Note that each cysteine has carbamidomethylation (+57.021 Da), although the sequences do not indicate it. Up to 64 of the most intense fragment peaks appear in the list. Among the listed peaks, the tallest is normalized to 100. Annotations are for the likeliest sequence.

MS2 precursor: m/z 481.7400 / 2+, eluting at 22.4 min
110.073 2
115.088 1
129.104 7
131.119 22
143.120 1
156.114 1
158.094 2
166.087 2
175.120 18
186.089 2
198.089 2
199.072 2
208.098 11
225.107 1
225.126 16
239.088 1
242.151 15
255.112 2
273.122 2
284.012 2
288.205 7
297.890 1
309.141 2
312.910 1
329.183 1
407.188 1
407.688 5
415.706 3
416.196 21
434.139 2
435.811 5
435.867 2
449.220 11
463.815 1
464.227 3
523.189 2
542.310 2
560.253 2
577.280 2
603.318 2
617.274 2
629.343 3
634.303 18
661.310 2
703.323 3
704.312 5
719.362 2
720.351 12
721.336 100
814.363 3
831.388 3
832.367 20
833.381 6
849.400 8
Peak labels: y1-NH3 at 158.09; y1 at 175.12; b2-NH3 at 225.13; b2 at 242.15; QSG-H2O internal at 255.11; QSG internal at 273.12; y2 at 288.21; y5-NH3^2 at 309.14; b3 at 329.18; y7-H2O^2 at 416.20; SGQ[+0.9840]C internal at 434.14; y4-NH3 at 560.25; y4 at 577.28; y5-NH3 at 617.27; y5 at 634.30; y6-H2O at 703.32; y6-NH3 at 704.31; y6 at 721.34; y7-H2O at 831.39; y7-NH3 at 832.37; y7 at 849.40
First choice: IQSGQ[+0.9840]CLR
Probability: 0.90
Other candidates: none
PTMs: deamidation on Q5
Calculated monoisotopic mass: 961.4651 Da
Mass error: +0.3 ppm
Cleavages seen: 6 of 7
Source protein: WD40 repeat-containing protein SMU1 (SMU1, Q2TAY7)
Residues: 293-300
Organism: Homo sapiens
Observed mass: 961.465 Da

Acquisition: Species sampled: Homo sapiens. Digestion of the proteins employed trypsin. How were the ions fragmented? By HCD.